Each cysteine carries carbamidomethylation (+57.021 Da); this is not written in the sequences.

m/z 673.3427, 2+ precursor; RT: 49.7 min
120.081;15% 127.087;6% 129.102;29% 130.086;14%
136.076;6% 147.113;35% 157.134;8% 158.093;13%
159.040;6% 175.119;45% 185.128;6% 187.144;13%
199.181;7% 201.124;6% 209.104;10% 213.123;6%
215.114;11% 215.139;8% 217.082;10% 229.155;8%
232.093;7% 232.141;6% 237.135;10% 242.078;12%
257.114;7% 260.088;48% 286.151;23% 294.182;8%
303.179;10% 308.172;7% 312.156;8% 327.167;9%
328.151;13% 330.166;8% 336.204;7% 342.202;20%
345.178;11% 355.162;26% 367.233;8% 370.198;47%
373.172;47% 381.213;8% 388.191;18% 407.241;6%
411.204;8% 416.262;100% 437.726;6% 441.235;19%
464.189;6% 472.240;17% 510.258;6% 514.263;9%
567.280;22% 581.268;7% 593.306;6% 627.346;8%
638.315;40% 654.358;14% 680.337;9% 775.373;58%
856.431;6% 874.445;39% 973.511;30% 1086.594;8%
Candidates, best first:
  [Carbamyl]-DTIVVHAGESFK (prob. 99%)
Modifications: carbamylation on the N-terminus
Mass error: +2.6 ppm
From protein: Titin (TTN, Q8WZ42)
Protein positions: 23478-23489
Observed mass: 1344.671 Da
Fragment assignments: y7 775.373 | b2 260.088 | b3 373.172 | y6 638.315 | y8 874.445 | y1 147.113 | y9 973.511 | y1-H2O 129.102 | b3-H2O 355.162 | y5 567.280 | y7 2+ 388.191 | b4 472.240 | immonium F 120.081 | y1-NH3 130.086 | internal TI-CO 187.144 | b2-H2O 242.078 | a3 345.178 | internal ES 217.082 | internal HA 209.104 | internal VH 237.135 | y2 294.182 | y10 1086.594 | y3 381.213 | internal TI 215.139 | internal VVH 336.204 | a2 232.093 | internal VHA 308.172 | b1 159.040 | internal VVHA 407.241 | y4 510.258 | y8-H2O 856.431 | y8 2+ 437.726

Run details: The specimen is from Homo sapiens. The sample: clinical group: histologically normal; time: adult; material: heart; extract: basic reversed-phase peptide fractionation; method: basic reversed-phase fractionation, LTQ Orbitrap Elite; fraction: 16. Protease used: trypsin. The fragments were produced by HCD.